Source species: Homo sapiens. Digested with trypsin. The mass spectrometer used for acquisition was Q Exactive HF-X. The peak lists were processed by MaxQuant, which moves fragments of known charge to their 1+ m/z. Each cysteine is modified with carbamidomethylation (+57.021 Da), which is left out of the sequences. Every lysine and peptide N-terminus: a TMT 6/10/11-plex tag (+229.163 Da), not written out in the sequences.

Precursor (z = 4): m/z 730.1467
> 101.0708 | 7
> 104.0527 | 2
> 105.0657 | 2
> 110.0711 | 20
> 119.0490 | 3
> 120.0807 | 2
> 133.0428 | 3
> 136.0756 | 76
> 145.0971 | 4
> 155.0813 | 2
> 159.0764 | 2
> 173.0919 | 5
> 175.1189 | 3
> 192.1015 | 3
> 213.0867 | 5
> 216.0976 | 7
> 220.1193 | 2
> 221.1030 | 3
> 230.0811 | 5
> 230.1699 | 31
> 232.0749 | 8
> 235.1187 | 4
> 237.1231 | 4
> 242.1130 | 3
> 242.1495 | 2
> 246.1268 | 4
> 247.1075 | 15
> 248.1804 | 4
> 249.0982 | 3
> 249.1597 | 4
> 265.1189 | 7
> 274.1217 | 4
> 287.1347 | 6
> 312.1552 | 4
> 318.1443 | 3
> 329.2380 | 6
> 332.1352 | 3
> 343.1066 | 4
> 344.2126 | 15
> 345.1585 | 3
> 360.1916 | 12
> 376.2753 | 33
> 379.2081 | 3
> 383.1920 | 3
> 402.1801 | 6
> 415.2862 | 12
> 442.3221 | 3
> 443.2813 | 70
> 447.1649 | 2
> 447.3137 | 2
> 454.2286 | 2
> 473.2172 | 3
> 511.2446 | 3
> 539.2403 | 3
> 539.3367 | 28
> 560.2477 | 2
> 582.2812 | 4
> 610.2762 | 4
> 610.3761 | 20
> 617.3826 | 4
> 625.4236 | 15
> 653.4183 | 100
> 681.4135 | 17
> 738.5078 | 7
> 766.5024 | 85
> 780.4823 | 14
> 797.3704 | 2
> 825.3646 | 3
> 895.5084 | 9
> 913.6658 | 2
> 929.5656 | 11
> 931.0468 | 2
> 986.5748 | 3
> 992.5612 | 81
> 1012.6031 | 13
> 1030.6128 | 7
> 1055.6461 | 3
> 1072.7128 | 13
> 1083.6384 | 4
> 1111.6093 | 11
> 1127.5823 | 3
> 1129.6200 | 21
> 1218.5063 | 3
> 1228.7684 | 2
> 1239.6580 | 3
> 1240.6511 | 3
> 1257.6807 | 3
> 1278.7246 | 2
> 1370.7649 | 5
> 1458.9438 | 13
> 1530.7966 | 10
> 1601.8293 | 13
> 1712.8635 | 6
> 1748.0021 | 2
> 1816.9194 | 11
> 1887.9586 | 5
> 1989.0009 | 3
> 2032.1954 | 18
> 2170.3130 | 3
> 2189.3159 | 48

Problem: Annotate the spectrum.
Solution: 376.2753 y1, 539.3367 y2, 610.3761 y3, 681.4135 y4, 780.4823 y5, 895.5084 y6, 992.5612 y7, 1129.6200 y8, 1257.6807 y9, 1370.7649 y10, 1530.7966 y11, 1601.8293 y12, 1816.9194 y14, 1887.9586 y15, 1989.0009 y16, 344.2126 b1, 443.2813 b2, 653.4183 b4, 766.5024 b5, 929.5656 b6, 1030.6128 b7, 1111.6093 y8-H2O, 1239.6580 y9-H2O, 1240.6511 y9-NH3, 1712.8635 y13-NH3, 1012.6031 b7-H2O, 1083.6384 b8-H2O, 415.2862 a2, 625.4236 a4, 738.5078 a5, 145.0971 internal TA-CO, 155.0813 internal TA-H2O, 159.0764 internal AS, 173.0919 internal TA, 213.0867 internal PD, 216.0976 internal SQ, 232.0749 internal AC, 235.1187 internal HP, 237.1231 internal YT-CO, 242.1495 internal LQ, 246.1268 internal CL-CO, 247.1075 internal YT-H2O, 265.1189 internal YT, 274.1217 internal CL, 287.1347 internal ASQ, 312.1552 internal PDV, 345.1585 internal ACL, 379.2081 internal LQH, 383.1920 internal PDVA, 402.1801 internal CLQ, 447.1649 internal SQAC, 454.2286 internal PDVAA, 473.2172 internal QACL, 539.2403 internal CLQH, 101.0708 Q immonium, 110.0711 H immonium, 133.0428 C(cam) immonium, 136.0756 Y immonium, 230.1699 tag ion

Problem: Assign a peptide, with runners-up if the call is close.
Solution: NVPILYTASQACLQHPDVAAYK (confidence 99%)

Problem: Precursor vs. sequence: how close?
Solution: A theoretical m/z of 730.1466 puts the error at +0.1 ppm.

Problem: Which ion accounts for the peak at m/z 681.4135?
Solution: The peak at m/z 681.4135 is y4: the last 4 residues (AAYK), charge 1+.